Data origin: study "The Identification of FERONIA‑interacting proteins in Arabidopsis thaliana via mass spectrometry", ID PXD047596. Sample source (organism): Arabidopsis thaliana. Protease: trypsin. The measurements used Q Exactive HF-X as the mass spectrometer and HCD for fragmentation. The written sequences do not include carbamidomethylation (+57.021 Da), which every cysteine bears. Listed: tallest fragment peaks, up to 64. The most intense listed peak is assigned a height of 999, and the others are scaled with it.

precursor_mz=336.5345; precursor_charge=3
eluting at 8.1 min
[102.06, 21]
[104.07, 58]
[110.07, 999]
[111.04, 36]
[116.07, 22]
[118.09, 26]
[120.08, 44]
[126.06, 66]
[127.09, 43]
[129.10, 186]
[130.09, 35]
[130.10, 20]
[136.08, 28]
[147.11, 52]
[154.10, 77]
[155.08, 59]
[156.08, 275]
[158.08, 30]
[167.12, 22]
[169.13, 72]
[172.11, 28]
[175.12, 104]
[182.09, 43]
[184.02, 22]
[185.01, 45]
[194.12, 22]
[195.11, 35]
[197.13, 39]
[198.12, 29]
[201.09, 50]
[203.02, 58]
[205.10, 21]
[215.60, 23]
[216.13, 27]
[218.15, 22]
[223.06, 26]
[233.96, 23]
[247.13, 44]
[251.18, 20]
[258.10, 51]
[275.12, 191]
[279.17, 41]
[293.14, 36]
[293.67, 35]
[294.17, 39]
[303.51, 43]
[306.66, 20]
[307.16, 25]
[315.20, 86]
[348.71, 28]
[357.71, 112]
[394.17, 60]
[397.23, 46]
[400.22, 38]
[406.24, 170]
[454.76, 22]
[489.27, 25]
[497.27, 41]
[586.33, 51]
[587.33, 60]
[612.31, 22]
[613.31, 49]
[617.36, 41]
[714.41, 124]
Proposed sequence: VPPPSSKPAK
ID confidence: very high, 99%
Mods: none | Elemental formula: C46H78N12O13 | Error: +0.5 ppm | Share of listed intensity explained: 25% | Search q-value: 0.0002 | Order taken from the database: S5-K7
Marked peaks: 129.10 y1-H2O; 406.24 y8^2; 714.41 y7; 357.71 y7^2; 315.20 y3; 169.13 a2; 147.11 y1; 397.23 y8-H2O^2; 303.51 y9^3; 617.36 y6; 197.13 b2; 130.09 y1-NH3; 348.71 y7-H2O^2; 218.15 y2; 454.76 y9^2